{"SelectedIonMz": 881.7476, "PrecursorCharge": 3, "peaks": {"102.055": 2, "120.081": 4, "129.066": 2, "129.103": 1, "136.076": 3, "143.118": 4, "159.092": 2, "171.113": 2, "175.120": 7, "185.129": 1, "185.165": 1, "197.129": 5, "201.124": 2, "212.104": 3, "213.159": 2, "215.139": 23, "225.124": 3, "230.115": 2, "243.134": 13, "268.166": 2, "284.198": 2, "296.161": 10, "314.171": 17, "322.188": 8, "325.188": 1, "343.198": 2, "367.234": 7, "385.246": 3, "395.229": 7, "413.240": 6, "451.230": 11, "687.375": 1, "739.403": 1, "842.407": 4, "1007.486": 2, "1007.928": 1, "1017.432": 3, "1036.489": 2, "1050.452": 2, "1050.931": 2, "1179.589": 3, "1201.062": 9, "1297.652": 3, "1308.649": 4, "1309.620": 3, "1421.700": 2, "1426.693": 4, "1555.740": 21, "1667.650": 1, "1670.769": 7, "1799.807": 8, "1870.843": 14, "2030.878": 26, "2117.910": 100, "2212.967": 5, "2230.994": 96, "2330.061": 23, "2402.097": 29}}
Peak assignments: 175.12 -> y1 +R, 322.19 -> y2 +F, 451.23 -> y3 +E, 842.41 -> y6 +IYD, 1297.65 -> y10, 1426.69 -> y11 +E, 1555.74 -> y12 +E, 1670.77 -> y13 +D, 1799.81 -> y14 +E, 1870.84 -> y15 +A, 2030.88 -> y16 +C(cam), 2117.91 -> y17 +S, 2230.99 -> y18 +L, 2330.06 -> y19 +V, 1201.06 -> y20^2+ +A, 243.13 -> b2 +EI, 314.17 -> b3 +A, 413.24 -> b4 +V, 1050.45 -> y17-18^2+, 2212.97 -> y18-18, 225.12 -> b2-18, 296.16 -> b3-18, 395.23 -> b4-18, 102.06 -> a1, 215.14 -> a2, 385.25 -> a4, 143.12 -> internal AV-28, 171.11 -> internal AV, 185.13 -> internal IA, 185.17 -> internal VL-28, 201.12 -> internal LS, 213.16 -> internal VL, 284.20 -> internal IAV, 120.08 -> Imm-F, 136.08 -> Imm-Y
Candidate peptides:
1. EIAVLSC(cam)AEDEEALRDIYDEFR, 0.99
Mods: carbamidomethylation on C7; Formula: C113H175N29O42S; Calculated mass: 2642.2170 Da; Error: +1.5 ppm; Intensity explained: 85%; Bond coverage: 15 of 21; Species: Trypanosoma brucei; Observed mass: 2642.221 Da; Order not shown by the fragments: E1-I2, A13-D16, I17-D19

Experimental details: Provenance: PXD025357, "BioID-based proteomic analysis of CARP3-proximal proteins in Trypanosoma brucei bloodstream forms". organism=Trypanosoma brucei. Sample conditions: material: cells; time: bloodstream form. Proteolysis was carried out with trypsin. Instrument used: Q Exactive. The peak lists were processed by MaxQuant, which moves fragments of known charge to their 1+ m/z.